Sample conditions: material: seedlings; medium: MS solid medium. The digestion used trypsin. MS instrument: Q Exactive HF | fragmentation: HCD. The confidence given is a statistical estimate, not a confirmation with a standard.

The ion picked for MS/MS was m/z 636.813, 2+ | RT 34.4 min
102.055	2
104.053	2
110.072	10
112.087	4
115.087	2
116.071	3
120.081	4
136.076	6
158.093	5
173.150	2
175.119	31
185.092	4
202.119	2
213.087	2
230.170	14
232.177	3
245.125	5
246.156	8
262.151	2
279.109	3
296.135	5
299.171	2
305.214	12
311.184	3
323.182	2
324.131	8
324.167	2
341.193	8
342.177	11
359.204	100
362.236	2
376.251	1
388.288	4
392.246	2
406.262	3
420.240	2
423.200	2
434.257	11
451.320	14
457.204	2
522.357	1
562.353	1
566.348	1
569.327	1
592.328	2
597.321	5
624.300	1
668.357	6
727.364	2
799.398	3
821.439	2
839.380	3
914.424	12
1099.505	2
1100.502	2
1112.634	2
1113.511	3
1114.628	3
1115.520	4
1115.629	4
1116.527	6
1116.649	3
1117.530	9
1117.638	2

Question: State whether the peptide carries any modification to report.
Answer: Yes - a TMTpro tag on the N-terminus.

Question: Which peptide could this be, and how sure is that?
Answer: (tmtpro)-EYAMDPSR (almost certain, 99%)

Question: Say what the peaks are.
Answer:
* 359.204 = y3
* 175.119 = y1
* 914.424 = b5
* 305.214 = whole tag
* 434.257 = b1
* 342.177 = y3-17
* 341.193 = y3-18
* 136.076 = immonium Y
* 668.357 = b3
* 158.093 = y1-17
* 597.321 = b2
* 245.125 = y2-17
* 185.092 = internal PS
* 112.087 = immonium R-17
* 839.380 = y7
* 406.262 = a1
* 799.398 = b4
* 457.204 = y4-17
* 102.055 = immonium E
* 213.087 = internal DP
* 104.053 = immonium M
* 262.151 = y2
* 569.327 = a2

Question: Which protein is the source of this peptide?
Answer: Nitrate reductase [NADH] 2 (NIA2, P11035), residues 270 to 277 (not unique: other genes encoding it, 3).

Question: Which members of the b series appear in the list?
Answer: b1, b2, b3, b4 and b5.

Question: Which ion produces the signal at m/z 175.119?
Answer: m/z 175.119 = y1; the last residue (R), charge 1+.